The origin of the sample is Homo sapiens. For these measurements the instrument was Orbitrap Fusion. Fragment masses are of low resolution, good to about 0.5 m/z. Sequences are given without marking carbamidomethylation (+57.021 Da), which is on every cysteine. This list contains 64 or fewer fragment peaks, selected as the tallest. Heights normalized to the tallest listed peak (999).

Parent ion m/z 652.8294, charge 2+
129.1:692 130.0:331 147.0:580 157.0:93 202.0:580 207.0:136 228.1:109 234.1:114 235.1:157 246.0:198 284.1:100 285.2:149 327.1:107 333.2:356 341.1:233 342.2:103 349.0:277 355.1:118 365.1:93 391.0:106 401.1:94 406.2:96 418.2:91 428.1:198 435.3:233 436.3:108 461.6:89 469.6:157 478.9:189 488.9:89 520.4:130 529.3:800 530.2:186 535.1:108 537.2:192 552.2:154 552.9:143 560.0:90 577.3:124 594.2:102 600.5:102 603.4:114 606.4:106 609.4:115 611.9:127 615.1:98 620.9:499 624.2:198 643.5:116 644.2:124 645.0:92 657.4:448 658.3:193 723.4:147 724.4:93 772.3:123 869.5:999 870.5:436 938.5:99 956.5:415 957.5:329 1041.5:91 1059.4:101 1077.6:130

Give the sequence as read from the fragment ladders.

With a charge of 2+, the precursor at m/z 652.8294 amounts to 1303.644 Da as a neutral molecule.

y ladder, read from the C-terminal end, beginning with water plus a proton (19.018):
y1 147.0: +128.0 = K/Q
y2 246.0: +99.0 = V
y3 333.2: +87.2 = S
y5 529.3: +196.1 = a gap, perhaps P + V
y6 657.4: +128.1 = K/Q
y7 772.3: +114.9 = D
y8 869.5: +97.2 = P
y9 956.5: +87.0 = S
Gap from the last y ion to MH+: 348.2 = residues left unassigned

The b ions, taken from the N-terminus, build up from a proton (1.007):
b2 202.0: +201.0 = a gap, perhaps N + S
b3 349.0: +147.0 = tentatively F, or M(+15.99)
b? 1059.4: +710.4 = residues left unassigned
Last b ion to MH+ minus water: 227.2 = a gap, perhaps A + R, or K/Q + V, or L/I + N

Putting the steps together: [gap 201.0][gap 147.0]SPD(K/Q)[gap 196.1]SV(K/Q). This is not a full sequence.

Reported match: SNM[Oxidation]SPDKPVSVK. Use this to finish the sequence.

- SN: calculated 201.075, observed 201.0
- M[Oxidation]: calculated 147.035, observed 147.0
- PV: calculated 196.121, observed 196.1
Calculated mass 1303.644 Da; observed 1303.644 Da.

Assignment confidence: firm
Assignments: 129.1: y1-H2O, 147.0: y1, 202.0: b2, 228.1: y2-H2O, 246.0: y2, 333.2: y3, 349.0: b3, 418.2: b4-H2O, 435.3: y8(2+), 478.9: y9(2+), 529.3: y5, 530.2: y5 iso1, 609.4: y11(2+), 657.4: y6, 658.3: y6 iso1, 772.3: y7, 869.5: y8, 870.5: y8 iso1, 938.5: y9-H2O, 956.5: y9, 1041.5: b10-H2O, 1059.4: b10